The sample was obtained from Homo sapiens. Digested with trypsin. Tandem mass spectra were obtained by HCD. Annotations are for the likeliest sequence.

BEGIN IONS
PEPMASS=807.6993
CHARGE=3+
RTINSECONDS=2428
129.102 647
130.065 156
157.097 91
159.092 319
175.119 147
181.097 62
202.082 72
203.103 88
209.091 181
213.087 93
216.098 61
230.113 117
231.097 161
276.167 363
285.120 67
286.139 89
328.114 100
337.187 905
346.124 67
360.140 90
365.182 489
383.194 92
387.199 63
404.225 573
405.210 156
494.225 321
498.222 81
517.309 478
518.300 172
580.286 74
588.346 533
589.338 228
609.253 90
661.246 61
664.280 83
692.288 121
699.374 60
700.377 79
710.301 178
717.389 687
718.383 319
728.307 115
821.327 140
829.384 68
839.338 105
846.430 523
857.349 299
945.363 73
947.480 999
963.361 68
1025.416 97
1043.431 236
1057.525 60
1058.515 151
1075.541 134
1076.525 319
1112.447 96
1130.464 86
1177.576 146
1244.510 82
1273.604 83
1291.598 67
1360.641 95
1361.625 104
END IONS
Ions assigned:
175.119	y1 +R
276.167	y2 +T
404.225	y3 +Q
517.309	y4 +I
588.346	y5 +A
717.389	y6 +E
846.430	y7 +E
947.480	y8 +T
1075.541	y9 +Q
383.194	b4
728.307	b7 +EDT
857.349	b8 +E
1043.431	b9 +W
1130.464	b10 +S
1244.510	b11 +N
387.199	y3-NH3
699.374	y6-H2O
1057.525	y9-H2O
1058.515	y9-NH3
580.286	y10-NH3(2+)
1273.604	y11-NH3
1360.641	y12-NH3
209.091	b2-H2O
365.182	b4-H2O
494.225	b5-H2O
609.253	b6-H2O
710.301	b7-H2O
839.338	b8-H2O
1025.416	b9-H2O
1112.447	b10-H2O
129.102	internal GV-CO
157.097	internal GV
202.082	internal SN
203.103	internal TE-CO
213.087	internal TE-H2O
216.098	internal NT
230.113	internal TQ
231.097	internal TE
286.139	internal GVE
328.114	internal EDT-H2O
346.124	internal EDT
360.140	internal TEE
498.222	internal PGVED
159.092	imm W
700.377	y6-H2O iso1
Assignment: EPGVEDTEWSNTQTEEAIQTR with an M+1 precursor
Certainty: highly likely, 85%
Competing matches: something else (less likely, 15%)
Mods: none; Formula: C100H154N28O42; Calculated monoisotopic mass: 2419.0775 Da; Measured neutral mass: 2420.076 Da (M+1 peak); Stretches of unproven order: E1-V4, E5-T7